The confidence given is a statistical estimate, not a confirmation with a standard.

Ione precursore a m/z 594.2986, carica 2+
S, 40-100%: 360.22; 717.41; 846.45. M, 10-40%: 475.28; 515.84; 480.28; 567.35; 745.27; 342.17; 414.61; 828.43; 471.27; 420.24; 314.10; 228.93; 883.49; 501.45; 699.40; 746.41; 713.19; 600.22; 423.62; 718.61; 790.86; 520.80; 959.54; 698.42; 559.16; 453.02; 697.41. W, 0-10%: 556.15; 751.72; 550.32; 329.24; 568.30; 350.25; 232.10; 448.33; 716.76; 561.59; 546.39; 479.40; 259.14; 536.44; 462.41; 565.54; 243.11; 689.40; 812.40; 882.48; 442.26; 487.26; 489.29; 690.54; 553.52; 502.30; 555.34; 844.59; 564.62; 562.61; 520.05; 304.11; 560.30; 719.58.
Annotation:
232.10 y(2)
314.10 a(3)
342.17 b(3)
360.22 y(3)
471.27 b(4)
475.28 y(4)
480.28 y(8)(2+)
515.84 y(9)(2+)
600.22 b(5)
699.40 y(6)-H2O
713.19 b(6)
717.41 y(6)
718.61 y(6) M+1
828.43 b(7) or y(7)-H2O
846.45 y(7)
959.54 y(8)
Leading candidate: (fo)-EALEELDKGR, probability 90%
Monoisotopic mass: 1186.5830 Da
Mass error: -0.3 ppm
Matched intensity: 53%
Order taken from the database: G9-R10

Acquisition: Digest: trypsin. Fragment masses are of low resolution, good to about 0.5 m/z.